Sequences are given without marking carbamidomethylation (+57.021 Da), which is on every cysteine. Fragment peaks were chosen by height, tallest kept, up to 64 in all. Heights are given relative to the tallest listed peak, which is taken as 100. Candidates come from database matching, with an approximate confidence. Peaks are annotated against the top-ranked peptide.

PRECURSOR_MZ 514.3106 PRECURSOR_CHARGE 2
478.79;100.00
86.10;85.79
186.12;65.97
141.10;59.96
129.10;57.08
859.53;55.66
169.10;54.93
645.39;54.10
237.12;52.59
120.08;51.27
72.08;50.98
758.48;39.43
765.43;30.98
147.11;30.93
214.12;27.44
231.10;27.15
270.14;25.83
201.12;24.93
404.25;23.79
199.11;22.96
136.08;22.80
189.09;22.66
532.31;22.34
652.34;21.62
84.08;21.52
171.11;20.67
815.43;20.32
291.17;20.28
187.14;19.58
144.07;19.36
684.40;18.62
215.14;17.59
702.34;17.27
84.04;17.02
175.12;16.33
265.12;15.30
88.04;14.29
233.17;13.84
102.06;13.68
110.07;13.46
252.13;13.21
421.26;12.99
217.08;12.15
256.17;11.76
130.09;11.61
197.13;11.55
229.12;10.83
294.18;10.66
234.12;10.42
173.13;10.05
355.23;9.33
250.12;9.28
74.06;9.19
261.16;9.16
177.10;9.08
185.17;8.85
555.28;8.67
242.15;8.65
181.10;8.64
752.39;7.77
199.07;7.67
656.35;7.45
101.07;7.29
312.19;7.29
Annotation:
74.06 imm. T
84.04 imm. Q-NH3
84.08 imm. K-NH3
86.10 imm. L/I
101.07 imm. Q
129.10 y1-H2O
130.09 y1-NH3
141.10 a2
147.11 y1
169.10 b2
171.11 int(IG)
181.10 int(PT-H2O)
187.14 int(TL-CO)
197.13 int(TL-H2O)
199.11 int(PT)
215.14 int(TL)
242.15 a3
252.13 b3-H2O
270.14 b3
291.17 y3
294.18 int(PTL-H2O)
312.19 int(PTL)
355.23 int(LLQ)
404.25 y4
421.26 y8-H2O++
478.79 y9++
532.31 y5
645.39 y6
758.48 y7
859.53 y8
Peptide: APTLLQIGSK
Probability correct: 0.99
Mods: none | Calculated monoisotopic mass: 1026.6073 Da | Precursor mass error: -0.7 ppm | Matched intensity: 56% | Backbone bonds with an ion: 8 of 9 | Protein match: acylaminoacyl-peptidase (PSYICH_LOCUS15112, A0A9P0GGJ1) | Position in protein: 635-644 | Species: Psylliodes chrysocephalus | Stretches of unproven order: G8-S9

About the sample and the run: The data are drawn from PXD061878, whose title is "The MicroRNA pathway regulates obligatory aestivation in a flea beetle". The sample is from Psylliodes chrysocephalus. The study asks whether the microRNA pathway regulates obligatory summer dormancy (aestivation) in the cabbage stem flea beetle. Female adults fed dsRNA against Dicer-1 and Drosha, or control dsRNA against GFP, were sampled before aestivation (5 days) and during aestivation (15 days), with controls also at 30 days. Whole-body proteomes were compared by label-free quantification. Conditions of this sample: material: whole body, adult females (pool of 4). Protease: trypsin. Setup: Q Exactive, HCD.